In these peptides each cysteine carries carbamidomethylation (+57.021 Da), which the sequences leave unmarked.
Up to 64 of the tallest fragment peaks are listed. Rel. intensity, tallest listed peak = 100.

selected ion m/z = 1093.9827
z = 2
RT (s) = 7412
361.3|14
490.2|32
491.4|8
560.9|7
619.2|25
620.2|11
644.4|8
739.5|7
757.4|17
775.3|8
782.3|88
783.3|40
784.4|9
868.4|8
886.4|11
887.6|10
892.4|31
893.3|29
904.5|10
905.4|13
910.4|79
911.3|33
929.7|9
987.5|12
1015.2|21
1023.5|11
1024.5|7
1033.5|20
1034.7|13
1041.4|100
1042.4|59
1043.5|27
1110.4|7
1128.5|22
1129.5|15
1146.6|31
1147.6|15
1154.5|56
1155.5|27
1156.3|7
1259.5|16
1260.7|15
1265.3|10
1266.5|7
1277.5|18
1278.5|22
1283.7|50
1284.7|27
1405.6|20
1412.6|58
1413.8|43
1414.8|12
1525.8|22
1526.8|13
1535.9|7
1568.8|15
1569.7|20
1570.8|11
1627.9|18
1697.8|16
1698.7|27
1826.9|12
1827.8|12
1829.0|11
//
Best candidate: DTLCATLEELMQYEEGER
How sure: firm
Modified residues: only the fixed ones
Formula: C90H143N23O36S2
Precursor mass error: +0.0 ppm
Intensity explained: 75%
Bond coverage: 11 of 17
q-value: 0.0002
Observed mass: 2185.951 Da
Order not fixed by the main ion series: D1-L3, A5-T6, G16-R18
Annotation: 361.3 = y3 | 490.2 = y4 or b4 | 619.2 = y5 | 620.2 = y5 iso1 | 644.4 = b6-H2O | 757.4 = b7-H2O | 775.3 = b7 | 782.3 = y6 | 783.3 = y6 iso1 | 886.4 = b8-H2O | 892.4 = y7-H2O | 904.5 = b8 | 910.4 = y7 | 911.3 = y7 iso1 | 929.7 = y15++ | 1023.5 = y8-H2O | 1024.5 = y8-H2O iso1 | 1033.5 = b9 | 1041.4 = y8 | 1042.4 = y8 iso1 | 1128.5 = b10-H2O | 1129.5 = b10-H2O iso1 | 1146.6 = b10 | 1147.6 = b10 iso1 | 1154.5 = y9 | 1155.5 = y9 iso1 | 1259.5 = b11-H2O | 1260.7 = b11-H2O iso1 | 1277.5 = b11 | 1283.7 = y10 | 1284.7 = y10 iso1 | 1405.6 = b12 | 1412.6 = y11 | 1525.8 = y12 | 1526.8 = y12 iso1 | 1568.8 = b13 | 1697.8 = y14 | 1826.9 = b15 | 1827.8 = b15 iso1

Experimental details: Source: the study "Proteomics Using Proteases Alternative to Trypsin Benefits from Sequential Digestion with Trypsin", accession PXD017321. The sample originates from Schizosaccharomyces pombe OY26. Experimental condition: strain: oy26; material: whole cell lysate; extract: in-gel digest with AspN. Proteolysis was carried out with Asp-N. Fragmentation was carried out by CID, with LTQ Orbitrap Elite as the instrument. Low-resolution MS/MS; allow 0.5 m/z on fragment masses.